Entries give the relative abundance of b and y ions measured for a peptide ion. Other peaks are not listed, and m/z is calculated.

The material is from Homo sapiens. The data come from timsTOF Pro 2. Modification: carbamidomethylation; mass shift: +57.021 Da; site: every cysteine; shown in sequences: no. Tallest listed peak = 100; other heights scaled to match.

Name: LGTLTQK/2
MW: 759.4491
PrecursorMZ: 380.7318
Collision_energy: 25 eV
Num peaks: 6
272.160 15 b3
275.171 20 y2
376.219 30 y3
489.303 25 y4
590.351 17 y5
647.372 100 y6

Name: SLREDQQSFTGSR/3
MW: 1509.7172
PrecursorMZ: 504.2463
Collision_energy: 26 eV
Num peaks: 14
319.172 82 y3
357.224 77 b3
365.180 53 b6 2+
420.220 85 y4
455.723 63 y8 2+
486.267 29 b4
567.289 14 y5
601.294 34 b5
654.321 100 y6
655.808 62 y11 2+
729.353 61 b6
782.379 56 y7
857.411 96 b7
944.443 16 b8

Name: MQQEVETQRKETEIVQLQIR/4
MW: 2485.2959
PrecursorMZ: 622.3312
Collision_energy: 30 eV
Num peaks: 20
260.106 28 b2
388.165 48 b3
416.262 55 y3
517.208 19 b4
529.346 44 y4
616.276 32 b5
657.404 100 y5
744.859 40 b12 2+
756.473 39 y6
809.380 29 b13 2+
865.923 60 b14 2+
869.557 23 y7
871.500 35 y14 2+
936.021 36 y15 2+
974.425 31 b8
985.555 33 y16 2+
998.599 35 y8
1050.076 36 y17 2+
1099.647 9 y9
1228.690 10 y10

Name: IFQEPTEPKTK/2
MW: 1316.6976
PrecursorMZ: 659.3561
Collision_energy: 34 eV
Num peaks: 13
248.160 15 y2
376.255 13 y3
389.218 18 b3
473.308 81 y4
518.261 36 b4
602.351 18 y5
703.398 17 y6
716.361 14 b6
800.451 100 y7
845.404 10 b7
929.494 33 y8
1057.552 23 y9
1204.621 22 y10

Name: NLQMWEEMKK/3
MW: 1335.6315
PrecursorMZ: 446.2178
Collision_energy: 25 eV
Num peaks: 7
275.208 50 y2
356.193 59 b3
406.248 59 y3
535.291 75 y4
664.333 100 y5
850.413 47 y6
981.453 44 y7

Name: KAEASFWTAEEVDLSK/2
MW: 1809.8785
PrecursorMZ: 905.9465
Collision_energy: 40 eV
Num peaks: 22
400.219 52 b4
462.256 99 y4
487.251 58 b5
561.324 55 y5
634.320 66 b6
690.367 57 y6
819.409 43 y7
820.399 100 b7
890.447 52 y8
921.446 9 b8
991.494 45 y9
992.484 55 b9
1121.526 40 b10
1177.573 45 y10
1250.569 51 b11
1324.642 28 y11
1349.637 19 b12
1411.674 49 y12
1464.664 51 b13
1482.711 40 y13
1577.748 10 b14
1682.791 64 y15

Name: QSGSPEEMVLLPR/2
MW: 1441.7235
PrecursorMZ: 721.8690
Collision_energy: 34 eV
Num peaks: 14
216.098 65 b2
272.172 56 y2
360.151 93 b4
385.256 42 y3
498.340 55 y4
597.408 62 y5
728.449 35 y6
857.491 100 y7
945.398 56 b9
986.534 48 y8
1083.587 51 y9
1170.619 17 y10
1227.640 15 y11
1314.672 32 y12

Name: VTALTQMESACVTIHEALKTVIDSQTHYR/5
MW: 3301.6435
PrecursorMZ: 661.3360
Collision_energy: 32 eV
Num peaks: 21
272.160 24 b3
338.182 42 y2
486.292 16 b5
576.289 34 y4
614.351 24 b6
674.354 55 y11 2+
704.347 32 y5
745.391 5 b7
791.379 23 y6
830.936 32 y14 2+
899.466 100 y15 2+
906.406 26 y7
956.008 40 y16 2+
1006.532 43 y17 2+
1019.490 24 y8
1056.066 26 y18 2+
1118.559 16 y9
1171.600 25 y20 2+
1215.116 26 y21 2+
1219.607 14 y10
1347.702 9 y11